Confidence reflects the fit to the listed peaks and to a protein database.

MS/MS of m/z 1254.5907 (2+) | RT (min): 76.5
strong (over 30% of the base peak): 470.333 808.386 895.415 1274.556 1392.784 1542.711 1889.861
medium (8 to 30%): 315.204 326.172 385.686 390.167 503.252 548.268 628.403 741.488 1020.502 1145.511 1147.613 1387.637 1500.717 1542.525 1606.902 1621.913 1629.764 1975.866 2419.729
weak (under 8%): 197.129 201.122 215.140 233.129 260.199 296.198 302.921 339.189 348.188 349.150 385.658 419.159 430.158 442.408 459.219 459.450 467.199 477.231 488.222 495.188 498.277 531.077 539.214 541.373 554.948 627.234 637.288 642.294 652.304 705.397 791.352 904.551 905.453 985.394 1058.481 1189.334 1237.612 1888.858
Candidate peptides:
  ITVSMSPYELLESYSPYAENSK: probable
Chemical formula: C112H170N24O39S
Precursor error: -4.4 ppm
Explained intensity: 39%
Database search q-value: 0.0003
Measured neutral mass: 2507.167 Da
Residues the ladder does not order: I1-T2, V3-Y8, P16-Y17, N20-K22
Ion assignments: 197.129 -> b(2)-H2O, 215.140 -> b(2), 296.198 -> b(3)-H2O, 348.188 -> y(3), 390.167 -> internal-PYE, 459.219 -> y(4)-H2O, 477.231 -> y(4), 503.252 -> internal-PYEL, 548.268 -> y(5), 791.352 -> y(7)-NH3, 808.386 -> y(7), 895.415 -> y(8), 1058.481 -> y(9), 1145.511 -> y(10), 1274.556 -> y(11), 1387.637 -> y(12), 1500.717 -> y(13), 1629.764 -> y(14)

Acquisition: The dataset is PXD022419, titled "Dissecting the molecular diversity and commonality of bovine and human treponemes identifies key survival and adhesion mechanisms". Sample details: organism: Treponema phagedenis; material: cell pellet. Protease: trypsin. The instrument used was Q Exactive.